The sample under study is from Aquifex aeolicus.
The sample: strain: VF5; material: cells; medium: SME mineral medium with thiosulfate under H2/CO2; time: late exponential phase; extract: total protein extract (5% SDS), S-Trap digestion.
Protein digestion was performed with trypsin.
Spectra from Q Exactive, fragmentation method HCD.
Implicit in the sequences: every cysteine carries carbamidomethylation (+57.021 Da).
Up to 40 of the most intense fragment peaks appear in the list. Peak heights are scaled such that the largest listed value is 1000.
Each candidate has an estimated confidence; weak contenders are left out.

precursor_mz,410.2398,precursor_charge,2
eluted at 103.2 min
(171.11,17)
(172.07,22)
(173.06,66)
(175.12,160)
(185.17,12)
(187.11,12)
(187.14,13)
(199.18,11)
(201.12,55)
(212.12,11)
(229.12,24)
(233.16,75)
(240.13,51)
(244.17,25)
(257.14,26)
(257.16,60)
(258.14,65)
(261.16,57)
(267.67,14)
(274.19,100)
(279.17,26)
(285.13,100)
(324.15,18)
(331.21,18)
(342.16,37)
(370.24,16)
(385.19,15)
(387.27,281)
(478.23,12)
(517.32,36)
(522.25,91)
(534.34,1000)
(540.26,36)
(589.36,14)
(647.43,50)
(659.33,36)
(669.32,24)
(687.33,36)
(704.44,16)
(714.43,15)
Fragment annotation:
* 171.11 = internal GI
* 173.06 = b2
* 175.12 = y1
* 233.16 = internal IF-CO
* 257.16 = y2-NH3
* 258.14 = a3
* 261.16 = internal IF
* 267.67 = y4^2+
* 274.19 = y2
* 370.24 = y3-NH3
* 387.27 = y3
* 517.32 = y4-NH3
* 534.34 = y4
* 647.43 = y5
* 704.44 = y6
Call: DGIFLVR
Probability correct: 0.99
Mods: none
Elemental formula: C38H62N10O10
Bond coverage: 6 of 6
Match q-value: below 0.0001
Source protein: O-methyltransferase (omt, O67476)
Observed mass: 818.465 Da
Order not shown by the fragments: none